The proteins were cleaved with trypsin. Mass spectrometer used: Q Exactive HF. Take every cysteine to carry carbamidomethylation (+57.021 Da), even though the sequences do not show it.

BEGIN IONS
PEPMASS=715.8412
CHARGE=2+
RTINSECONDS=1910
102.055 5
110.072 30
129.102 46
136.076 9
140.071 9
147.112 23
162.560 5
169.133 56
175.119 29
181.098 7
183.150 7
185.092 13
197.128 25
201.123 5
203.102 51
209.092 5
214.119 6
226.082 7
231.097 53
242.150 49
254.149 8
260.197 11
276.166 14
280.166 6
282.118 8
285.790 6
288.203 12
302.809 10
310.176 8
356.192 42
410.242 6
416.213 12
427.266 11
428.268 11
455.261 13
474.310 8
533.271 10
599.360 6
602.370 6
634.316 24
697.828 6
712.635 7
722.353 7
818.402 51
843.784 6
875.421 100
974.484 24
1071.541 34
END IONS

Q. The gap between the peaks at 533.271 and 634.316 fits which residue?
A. The interval measures 101.045 and matches threonine (T), residue mass 101.048.

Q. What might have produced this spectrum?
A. TEEPVGPSTGAETR
Chance of being right: 0.99

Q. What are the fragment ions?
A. 875.421 y9; 169.133 internal PV-CO; 231.097 b2; 203.102 a2; 818.402 y8; 1071.541 y11; 175.119 y1; 197.128 internal PV; 634.316 y6; 974.484 y10; 276.166 y2; 185.092 internal PS; 533.271 y5; 254.149 internal PVG; 102.055 imm. E

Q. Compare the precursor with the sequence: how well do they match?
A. Referenced to the computed m/z of 715.8415, the error is -0.5 ppm.

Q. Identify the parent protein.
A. Inner nuclear membrane protein HEH2 (HEH2, Q03281), residues 227 to 240.